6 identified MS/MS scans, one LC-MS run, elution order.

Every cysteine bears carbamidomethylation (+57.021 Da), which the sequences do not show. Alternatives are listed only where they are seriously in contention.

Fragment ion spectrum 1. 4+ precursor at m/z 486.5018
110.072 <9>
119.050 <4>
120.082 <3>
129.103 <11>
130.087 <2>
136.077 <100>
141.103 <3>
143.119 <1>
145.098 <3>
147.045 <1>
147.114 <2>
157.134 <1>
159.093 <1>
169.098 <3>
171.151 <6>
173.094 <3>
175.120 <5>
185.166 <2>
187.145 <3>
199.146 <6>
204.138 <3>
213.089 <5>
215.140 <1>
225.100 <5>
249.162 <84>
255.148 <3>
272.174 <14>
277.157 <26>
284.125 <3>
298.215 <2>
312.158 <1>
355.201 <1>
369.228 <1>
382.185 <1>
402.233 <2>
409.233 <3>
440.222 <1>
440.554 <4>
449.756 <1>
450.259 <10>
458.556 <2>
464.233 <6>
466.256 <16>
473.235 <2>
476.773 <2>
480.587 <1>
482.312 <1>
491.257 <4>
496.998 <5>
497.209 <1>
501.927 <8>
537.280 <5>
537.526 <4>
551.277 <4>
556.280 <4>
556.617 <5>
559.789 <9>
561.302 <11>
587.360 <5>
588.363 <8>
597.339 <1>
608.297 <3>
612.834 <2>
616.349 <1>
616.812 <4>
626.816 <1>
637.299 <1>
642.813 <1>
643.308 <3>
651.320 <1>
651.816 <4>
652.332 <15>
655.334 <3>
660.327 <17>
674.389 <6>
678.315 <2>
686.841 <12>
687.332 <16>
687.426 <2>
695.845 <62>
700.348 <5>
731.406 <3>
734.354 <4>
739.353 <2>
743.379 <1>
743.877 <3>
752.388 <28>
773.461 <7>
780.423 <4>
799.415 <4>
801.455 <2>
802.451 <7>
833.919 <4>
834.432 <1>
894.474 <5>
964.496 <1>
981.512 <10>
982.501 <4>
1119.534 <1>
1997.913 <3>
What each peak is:
175.120: y1
272.174: y2
409.233: y3
466.256: y4
652.332: y5
894.474: y7
981.512: y8
491.257: y8(2+)
559.789: y9(2+)
616.812: y10(2+)
660.327: y11(2+)
440.554: y11(3+)
695.845: y12(2+)
464.233: y12(3+)
752.388: y13(2+)
501.927: y13(3+)
833.919: y14(2+)
556.280: y14(3+)
277.157: b2
440.222: b3
255.148: y2-17
551.277: y9-17(2+)
608.297: y10-17(2+)
651.320: y11-18(2+)
651.816: y11-17(2+)
686.841: y12-18(2+)
687.332: y12-17(2+)
743.379: y13-18(2+)
743.877: y13-17(2+)
473.235: b8-17(2+)
249.162: a2
225.100: internal-HS
110.072: immonium H
136.077: immonium Y
159.093: immonium W
556.617: y14(3+) iso1
Leading candidate: YLYLASNHSNKWGHPR
Posterior probability: 99%
Next best: none
PTMs: none; From protein: Amine oxidase [copper-containing] 3 (AOC3, Q16853); Organism: Homo sapiens; Residues whose order the peaks leave open: Y1-L2, N10-K11

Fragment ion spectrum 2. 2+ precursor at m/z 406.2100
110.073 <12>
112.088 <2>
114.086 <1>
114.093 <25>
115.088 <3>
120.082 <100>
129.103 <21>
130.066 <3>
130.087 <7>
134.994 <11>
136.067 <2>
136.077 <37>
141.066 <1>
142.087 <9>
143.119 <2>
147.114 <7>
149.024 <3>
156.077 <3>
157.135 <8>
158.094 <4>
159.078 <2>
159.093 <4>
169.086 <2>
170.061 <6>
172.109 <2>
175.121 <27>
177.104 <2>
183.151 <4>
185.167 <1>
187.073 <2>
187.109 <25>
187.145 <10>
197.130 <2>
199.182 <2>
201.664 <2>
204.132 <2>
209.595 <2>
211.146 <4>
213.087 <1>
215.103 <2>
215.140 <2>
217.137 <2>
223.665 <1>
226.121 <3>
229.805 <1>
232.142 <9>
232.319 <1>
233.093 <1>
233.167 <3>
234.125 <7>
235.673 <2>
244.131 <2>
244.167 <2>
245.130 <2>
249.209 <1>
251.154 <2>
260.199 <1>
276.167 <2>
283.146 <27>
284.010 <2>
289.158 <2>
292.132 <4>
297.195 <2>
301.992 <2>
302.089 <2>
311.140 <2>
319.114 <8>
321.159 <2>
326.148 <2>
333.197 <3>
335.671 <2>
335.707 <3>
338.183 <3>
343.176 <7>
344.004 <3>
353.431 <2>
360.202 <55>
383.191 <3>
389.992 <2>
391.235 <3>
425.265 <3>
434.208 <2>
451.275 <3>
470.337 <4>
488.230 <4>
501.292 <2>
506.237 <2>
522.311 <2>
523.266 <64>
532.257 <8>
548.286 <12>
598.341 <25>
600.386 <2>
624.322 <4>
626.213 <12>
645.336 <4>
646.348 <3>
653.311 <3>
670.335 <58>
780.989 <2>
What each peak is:
175.121: y1
232.142: y2
360.202: y3
523.266: y4
670.335: y5
335.671: y5(2+)
142.087: b1
289.158: b2
158.094: y1-17
343.176: y3-17
506.237: y4-17
653.311: y5-17
434.208: b3-18
114.093: a1
283.146: internal-FY-28
292.132: internal-YQ
311.140: internal-FY
112.088: immonium R-17
120.082: immonium F
136.077: immonium Y
Leading candidate: [Acetyl]-VFYQGR
Posterior probability: 95%
Next best: none
PTMs: acetylation on the N-terminus; From protein: Amine oxidase [copper-containing] 3 (AOC3, Q16853); Organism: Homo sapiens; Residues whose order the peaks leave open: none

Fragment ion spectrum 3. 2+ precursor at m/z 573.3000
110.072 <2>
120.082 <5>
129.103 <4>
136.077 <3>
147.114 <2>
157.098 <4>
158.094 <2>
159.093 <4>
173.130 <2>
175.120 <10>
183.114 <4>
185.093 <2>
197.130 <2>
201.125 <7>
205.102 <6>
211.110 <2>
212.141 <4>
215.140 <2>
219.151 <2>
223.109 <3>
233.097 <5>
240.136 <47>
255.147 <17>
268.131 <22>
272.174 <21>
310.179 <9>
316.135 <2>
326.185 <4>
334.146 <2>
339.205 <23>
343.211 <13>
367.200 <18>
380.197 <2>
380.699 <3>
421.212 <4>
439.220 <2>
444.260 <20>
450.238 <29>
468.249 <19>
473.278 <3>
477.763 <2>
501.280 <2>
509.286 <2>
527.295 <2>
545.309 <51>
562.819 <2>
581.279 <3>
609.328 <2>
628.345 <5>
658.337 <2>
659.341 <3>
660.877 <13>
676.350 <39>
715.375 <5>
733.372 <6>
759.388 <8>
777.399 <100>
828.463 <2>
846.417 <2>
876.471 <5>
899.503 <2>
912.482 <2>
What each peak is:
175.120: y1
272.174: y2
343.211: y3
444.260: y4
545.309: y5
676.350: y6
777.399: y7
876.471: y8
158.094: y1-17
255.147: y2-17
326.185: y3-17
527.295: y5-18
658.337: y6-18
759.388: y7-18
380.197: y7-18(2+)
173.130: internal-VT-28
183.114: internal-VT-18
201.125: internal-VT
205.102: internal-TM-28
233.097: internal-TM
316.135: internal-TMT-18
334.146: internal-TMT
Leading candidate: [Acetyl]-NLVTMTTAPR
Posterior probability: 90%
Next best: none
PTMs: acetylation on the N-terminus; From protein: Amine oxidase [copper-containing] 3 (AOC3, Q16853); Organism: Homo sapiens; Residues whose order the peaks leave open: N1-L2

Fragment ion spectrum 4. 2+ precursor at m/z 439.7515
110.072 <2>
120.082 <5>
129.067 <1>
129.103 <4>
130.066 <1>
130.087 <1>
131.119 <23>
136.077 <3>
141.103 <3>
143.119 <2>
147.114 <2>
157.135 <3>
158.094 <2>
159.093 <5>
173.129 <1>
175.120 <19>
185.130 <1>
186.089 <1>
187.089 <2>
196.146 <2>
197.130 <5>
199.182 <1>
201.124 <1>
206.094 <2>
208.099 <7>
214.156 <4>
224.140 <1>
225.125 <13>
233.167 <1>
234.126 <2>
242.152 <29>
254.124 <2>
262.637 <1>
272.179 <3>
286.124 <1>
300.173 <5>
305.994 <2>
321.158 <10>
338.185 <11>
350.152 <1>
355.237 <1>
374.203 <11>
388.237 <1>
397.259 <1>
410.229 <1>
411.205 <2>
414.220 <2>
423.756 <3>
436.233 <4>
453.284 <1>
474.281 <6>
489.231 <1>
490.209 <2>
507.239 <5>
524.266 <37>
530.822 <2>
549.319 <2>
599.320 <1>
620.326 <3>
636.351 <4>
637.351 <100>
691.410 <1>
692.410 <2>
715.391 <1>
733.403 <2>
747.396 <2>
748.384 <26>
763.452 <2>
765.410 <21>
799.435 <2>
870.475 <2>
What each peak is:
175.120: y1
338.185: y2
524.266: y3
637.351: y4
765.410: y5
242.152: b2
355.237: b3
158.094: y1-17
321.158: y2-17
507.239: y3-17
620.326: y4-17
748.384: y5-17
224.140: b2-18
225.125: b2-17
214.156: a2
272.179: internal-IW-28
300.173: internal-IW
350.152: internal-WY
136.077: immonium Y
159.093: immonium W
Leading candidate: LQIWYR
Posterior probability: 99%
Next best: none
PTMs: none; From protein: NADH dehydrogenase [ubiquinone] iron-sulfur protein 7, mitochondrial (NDUFS7, O75251); Organism: Homo sapiens; Residues whose order the peaks leave open: none

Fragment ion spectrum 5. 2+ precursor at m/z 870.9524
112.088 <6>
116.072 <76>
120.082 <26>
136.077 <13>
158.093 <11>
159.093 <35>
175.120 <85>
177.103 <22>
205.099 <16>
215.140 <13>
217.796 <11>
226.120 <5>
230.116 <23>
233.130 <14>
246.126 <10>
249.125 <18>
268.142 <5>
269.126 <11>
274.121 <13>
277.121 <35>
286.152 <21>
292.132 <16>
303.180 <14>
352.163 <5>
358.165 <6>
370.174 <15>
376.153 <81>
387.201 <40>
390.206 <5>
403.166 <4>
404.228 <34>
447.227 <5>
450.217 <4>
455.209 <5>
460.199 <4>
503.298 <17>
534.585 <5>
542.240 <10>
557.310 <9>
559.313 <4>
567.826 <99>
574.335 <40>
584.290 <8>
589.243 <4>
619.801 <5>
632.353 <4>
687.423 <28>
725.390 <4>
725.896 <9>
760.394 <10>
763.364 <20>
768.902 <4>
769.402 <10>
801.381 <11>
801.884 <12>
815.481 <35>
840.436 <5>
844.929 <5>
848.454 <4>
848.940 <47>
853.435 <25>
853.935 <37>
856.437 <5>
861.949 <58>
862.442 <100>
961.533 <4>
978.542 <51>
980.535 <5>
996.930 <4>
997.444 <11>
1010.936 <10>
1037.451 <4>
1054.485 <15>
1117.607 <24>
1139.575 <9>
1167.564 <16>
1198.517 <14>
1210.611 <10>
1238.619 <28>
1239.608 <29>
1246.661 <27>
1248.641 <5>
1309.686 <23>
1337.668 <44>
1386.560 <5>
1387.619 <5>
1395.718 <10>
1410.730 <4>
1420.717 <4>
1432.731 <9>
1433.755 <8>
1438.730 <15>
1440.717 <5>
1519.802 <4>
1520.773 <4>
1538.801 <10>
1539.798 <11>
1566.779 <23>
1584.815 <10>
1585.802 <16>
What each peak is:
175.120: y1
303.180: y2
404.228: y3
503.298: y4
574.335: y5
687.423: y6
815.481: y7
978.542: y8
567.826: y9(2+)
632.353: y10(2+)
725.390: y11(2+)
768.902: y12(2+)
205.099: b2
292.132: b3
763.364: b6
1054.485: b8
1167.564: b9
584.290: b9(2+)
1238.619: b10
619.801: b10(2+)
1337.668: b11
1438.730: b12
1566.779: b13
158.093: y1-17
286.152: y2-17
387.201: y3-17
557.310: y5-17
961.533: y8-17
1117.607: y9-17
559.313: y9-17(2+)
1246.661: y10-17
1432.731: y11-17
1519.802: y12-17
760.394: y12-17(2+)
274.121: b3-18
460.199: b4-18
589.243: b5-18
455.209: b7-17(2+)
1037.451: b8-17
1420.717: b12-18
177.103: a2
1139.575: a9
1210.611: a10
1309.686: a11
1410.730: a12
861.949: p-18(2+)
862.442: p-17(2+)
230.116: internal-TQ
403.166: internal-SWE
112.088: immonium R-17
120.082: immonium F
136.077: immonium Y
159.093: immonium W
Leading candidate: GFSWERYQLAVTQR
Posterior probability: 99%
Next best: none
PTMs: none; From protein: Amine oxidase [copper-containing] 3 (AOC3, Q16853); Organism: Homo sapiens; Residues whose order the peaks leave open: G1-F2

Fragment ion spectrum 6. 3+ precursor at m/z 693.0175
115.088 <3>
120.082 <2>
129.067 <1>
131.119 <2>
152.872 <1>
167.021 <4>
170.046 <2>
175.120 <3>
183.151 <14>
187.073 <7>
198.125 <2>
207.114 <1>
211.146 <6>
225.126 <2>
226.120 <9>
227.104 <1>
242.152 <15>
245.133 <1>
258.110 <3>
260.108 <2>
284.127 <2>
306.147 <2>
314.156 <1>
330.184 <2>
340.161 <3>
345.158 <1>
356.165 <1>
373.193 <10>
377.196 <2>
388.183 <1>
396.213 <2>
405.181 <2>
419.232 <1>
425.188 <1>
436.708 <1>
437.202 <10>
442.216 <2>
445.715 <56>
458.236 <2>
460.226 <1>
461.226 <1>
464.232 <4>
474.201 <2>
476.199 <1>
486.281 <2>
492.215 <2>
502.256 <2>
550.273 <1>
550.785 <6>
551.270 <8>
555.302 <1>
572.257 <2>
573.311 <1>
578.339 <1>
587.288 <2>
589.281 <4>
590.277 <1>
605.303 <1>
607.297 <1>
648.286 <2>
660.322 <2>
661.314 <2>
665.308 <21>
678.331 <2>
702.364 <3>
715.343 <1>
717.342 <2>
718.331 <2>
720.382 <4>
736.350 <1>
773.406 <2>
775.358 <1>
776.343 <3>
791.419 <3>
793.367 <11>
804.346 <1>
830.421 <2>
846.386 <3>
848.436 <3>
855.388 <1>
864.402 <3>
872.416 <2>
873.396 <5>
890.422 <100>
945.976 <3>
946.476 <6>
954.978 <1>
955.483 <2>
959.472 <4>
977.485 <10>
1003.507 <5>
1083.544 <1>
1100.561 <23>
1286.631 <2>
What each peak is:
175.120: y1
377.196: y3
464.232: y4
551.270: y5
665.308: y6
793.367: y7
890.422: y8
445.715: y8(2+)
1003.507: y9
502.256: y9(2+)
1100.561: y10
550.785: y10(2+)
1286.631: y12
242.152: b2
373.193: b3
486.281: b4
573.311: b5
720.382: b6
791.419: b7
848.436: b8
977.485: b9
648.286: y6-17
775.358: y7-18
776.343: y7-17
388.183: y7-18(2+)
872.416: y8-18
873.396: y8-17
436.708: y8-18(2+)
437.202: y8-17(2+)
225.126: b2-17
356.165: b3-17
555.302: b5-18
702.364: b6-18
773.406: b7-18
959.472: b9-18
129.067: internal-AG
183.151: internal-PL-28
187.073: internal-GE
198.125: internal-PQ-28
211.146: internal-PL
226.120: internal-PQ
227.104: internal-EP
245.133: internal-ML
258.110: internal-AGE
260.108: internal-QM
284.127: internal-GEP
306.147: internal-SFA
340.161: internal-PQN
405.181: internal-FAGE
419.232: internal-LSFA
460.226: internal-QMLS
120.082: immonium F
Leading candidate: IQMLSFAGEPLPQNSSMAR
Posterior probability: 99%
Next best: none
PTMs: none; From protein: Amine oxidase [copper-containing] 3 (AOC3, Q16853); Organism: Homo sapiens; Residues whose order the peaks leave open: I1-Q2, M17-A18

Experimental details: Sample species: Homo sapiens. Proteolysis: trypsin. Fragmented by HCD.